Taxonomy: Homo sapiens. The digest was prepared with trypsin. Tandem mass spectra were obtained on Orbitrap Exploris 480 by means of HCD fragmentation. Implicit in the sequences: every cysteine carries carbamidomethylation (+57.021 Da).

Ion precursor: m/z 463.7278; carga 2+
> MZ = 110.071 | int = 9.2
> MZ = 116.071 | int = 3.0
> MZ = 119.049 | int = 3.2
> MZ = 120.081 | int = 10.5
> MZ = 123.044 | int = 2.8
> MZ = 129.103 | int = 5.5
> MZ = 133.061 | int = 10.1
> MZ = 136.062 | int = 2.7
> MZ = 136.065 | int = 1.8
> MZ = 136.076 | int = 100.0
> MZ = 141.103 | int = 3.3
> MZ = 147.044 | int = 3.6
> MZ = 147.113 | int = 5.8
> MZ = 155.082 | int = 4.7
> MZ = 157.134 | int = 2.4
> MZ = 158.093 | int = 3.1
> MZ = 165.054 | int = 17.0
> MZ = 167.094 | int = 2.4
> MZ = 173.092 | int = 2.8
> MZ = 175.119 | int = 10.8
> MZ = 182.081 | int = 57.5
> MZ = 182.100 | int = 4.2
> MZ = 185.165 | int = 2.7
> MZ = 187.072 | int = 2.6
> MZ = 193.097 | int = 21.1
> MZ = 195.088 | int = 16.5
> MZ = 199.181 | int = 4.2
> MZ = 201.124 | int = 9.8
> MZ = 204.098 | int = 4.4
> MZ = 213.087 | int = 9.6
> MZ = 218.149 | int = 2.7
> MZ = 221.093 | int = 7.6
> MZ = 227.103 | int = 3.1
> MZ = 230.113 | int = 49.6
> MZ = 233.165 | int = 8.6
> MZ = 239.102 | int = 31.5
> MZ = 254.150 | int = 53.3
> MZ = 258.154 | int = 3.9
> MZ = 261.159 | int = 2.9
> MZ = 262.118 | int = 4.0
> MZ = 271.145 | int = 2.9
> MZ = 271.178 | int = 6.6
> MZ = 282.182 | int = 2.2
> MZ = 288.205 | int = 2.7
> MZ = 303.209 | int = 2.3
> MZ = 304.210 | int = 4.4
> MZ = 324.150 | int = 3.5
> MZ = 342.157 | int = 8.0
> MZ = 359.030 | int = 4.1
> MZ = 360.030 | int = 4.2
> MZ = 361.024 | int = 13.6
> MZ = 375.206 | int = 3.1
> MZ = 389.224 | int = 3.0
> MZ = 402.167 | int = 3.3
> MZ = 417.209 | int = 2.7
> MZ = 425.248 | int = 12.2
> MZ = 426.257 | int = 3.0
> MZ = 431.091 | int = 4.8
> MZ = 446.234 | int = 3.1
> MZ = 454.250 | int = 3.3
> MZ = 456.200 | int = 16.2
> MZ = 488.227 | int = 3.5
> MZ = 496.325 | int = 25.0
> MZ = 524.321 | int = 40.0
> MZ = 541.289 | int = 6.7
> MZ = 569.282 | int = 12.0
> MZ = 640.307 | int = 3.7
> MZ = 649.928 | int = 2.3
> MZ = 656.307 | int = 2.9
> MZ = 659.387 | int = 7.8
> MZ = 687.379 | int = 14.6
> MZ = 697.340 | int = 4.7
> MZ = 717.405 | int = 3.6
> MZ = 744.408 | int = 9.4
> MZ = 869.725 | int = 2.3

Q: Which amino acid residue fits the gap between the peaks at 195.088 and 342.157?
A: The difference is 147.069, which corresponds to phenylalanine (F), residue mass 147.068.

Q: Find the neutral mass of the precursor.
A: That works out to 925.441 Da: (m/z − 1.00728) × 2.

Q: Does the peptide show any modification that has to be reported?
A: No.

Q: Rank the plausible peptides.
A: GHFNIQPN, confident, 98%

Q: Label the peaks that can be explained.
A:
110.071	H immonium
120.081	F immonium
133.061	y1
167.094	a2
195.088	b2
213.087	y2-17
230.113	y2
324.150	b3-18
342.157	b3
375.206	FNI internal
456.200	b4
541.289	a5
569.282	b5
697.340	b6